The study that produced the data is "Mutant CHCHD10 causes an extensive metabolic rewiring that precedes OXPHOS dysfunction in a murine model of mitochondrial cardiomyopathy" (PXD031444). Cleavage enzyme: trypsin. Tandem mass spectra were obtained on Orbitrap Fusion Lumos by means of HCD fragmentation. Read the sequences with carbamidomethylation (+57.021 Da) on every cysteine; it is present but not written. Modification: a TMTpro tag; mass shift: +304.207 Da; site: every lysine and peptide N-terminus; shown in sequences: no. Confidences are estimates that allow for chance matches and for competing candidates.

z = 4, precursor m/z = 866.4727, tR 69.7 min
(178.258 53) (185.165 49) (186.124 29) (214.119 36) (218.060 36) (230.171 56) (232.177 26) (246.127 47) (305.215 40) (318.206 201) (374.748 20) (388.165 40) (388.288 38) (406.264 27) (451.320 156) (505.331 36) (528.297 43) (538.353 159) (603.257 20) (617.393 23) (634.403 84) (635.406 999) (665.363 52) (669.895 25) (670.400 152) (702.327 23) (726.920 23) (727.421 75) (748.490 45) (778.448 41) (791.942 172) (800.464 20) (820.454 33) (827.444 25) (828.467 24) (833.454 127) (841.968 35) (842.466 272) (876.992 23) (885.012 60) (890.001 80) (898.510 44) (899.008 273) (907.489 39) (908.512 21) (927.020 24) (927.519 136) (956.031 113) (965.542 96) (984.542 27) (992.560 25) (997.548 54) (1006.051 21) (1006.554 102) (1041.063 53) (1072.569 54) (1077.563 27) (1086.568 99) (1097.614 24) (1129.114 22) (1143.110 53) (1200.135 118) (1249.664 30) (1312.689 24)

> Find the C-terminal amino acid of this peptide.
The residue is lysine (K).

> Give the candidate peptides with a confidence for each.
TVCIEKNETLGGTCLNVGCIPSK
Chance of being right: 0.99

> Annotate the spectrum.
451.320	y1
538.353	y2
635.406	y3
318.206	y3(2+)
748.490	y4
374.748	y4(2+)
965.542	y6
406.264	b1
505.331	b2
665.363	b3
778.448	b4
907.489	b5
670.400	b6(2+)
727.421	b7(2+)
791.942	b8(2+)
842.466	b9(2+)
899.008	b10(2+)
927.519	b11(2+)
956.031	b12(2+)
1006.554	b13(2+)
1086.568	b14(2+)
1143.110	b15(2+)
1200.135	b16(2+)
1249.664	b17(2+)
617.393	y3-H2O
833.454	b9-H2O(2+)
890.001	b10-H2O(2+)
997.548	b13-H2O(2+)
1077.563	b14-H2O(2+)
186.124	int. NV-CO
214.119	int. NV
218.060	int. GC
388.165	int. CLN
305.215	cleaved tag